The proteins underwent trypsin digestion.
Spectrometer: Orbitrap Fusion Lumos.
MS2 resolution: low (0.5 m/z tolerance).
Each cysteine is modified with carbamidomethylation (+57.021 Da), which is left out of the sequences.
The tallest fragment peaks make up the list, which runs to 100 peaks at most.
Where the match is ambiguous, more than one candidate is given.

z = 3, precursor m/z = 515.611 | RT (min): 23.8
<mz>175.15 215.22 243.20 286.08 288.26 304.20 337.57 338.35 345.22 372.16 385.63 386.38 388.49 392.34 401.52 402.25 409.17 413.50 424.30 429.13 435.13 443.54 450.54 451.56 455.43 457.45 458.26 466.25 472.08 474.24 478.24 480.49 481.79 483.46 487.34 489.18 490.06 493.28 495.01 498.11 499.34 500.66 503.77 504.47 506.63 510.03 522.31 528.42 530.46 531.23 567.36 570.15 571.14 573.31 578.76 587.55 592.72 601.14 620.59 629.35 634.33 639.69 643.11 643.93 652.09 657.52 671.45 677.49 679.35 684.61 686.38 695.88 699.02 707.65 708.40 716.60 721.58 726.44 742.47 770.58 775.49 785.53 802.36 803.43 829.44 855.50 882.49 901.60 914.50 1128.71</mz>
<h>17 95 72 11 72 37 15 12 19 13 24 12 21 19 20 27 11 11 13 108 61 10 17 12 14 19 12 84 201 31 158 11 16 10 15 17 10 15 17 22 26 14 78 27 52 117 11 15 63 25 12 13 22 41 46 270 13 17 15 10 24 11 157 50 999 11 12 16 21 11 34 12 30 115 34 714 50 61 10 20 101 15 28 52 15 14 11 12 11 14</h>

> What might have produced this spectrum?
LEENKRPGFEVAR - 99%

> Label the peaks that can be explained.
[(215.22, "a2"), (243.20, "b2"), (385.63, "b6++"), (388.49, "y7++"), (429.13, "y11-H2O+++"), (435.13, "y11+++"), (466.25, "y8++"), (472.08, "y12-H2O+++"), (474.24, "y4"), (478.24, "y12+++"), (510.03, "parent-H2O+++"), (530.46, "y9++"), (587.55, "y10++"), (643.11, "y11-H2O++"), (652.09, "y11++"), (707.65, "y12-H2O++"), (716.60, "y12++"), (770.58, "b6"), (775.49, "y7")]

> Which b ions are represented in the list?
b2 and b6.

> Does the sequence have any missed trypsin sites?
Missed after K5; count 1.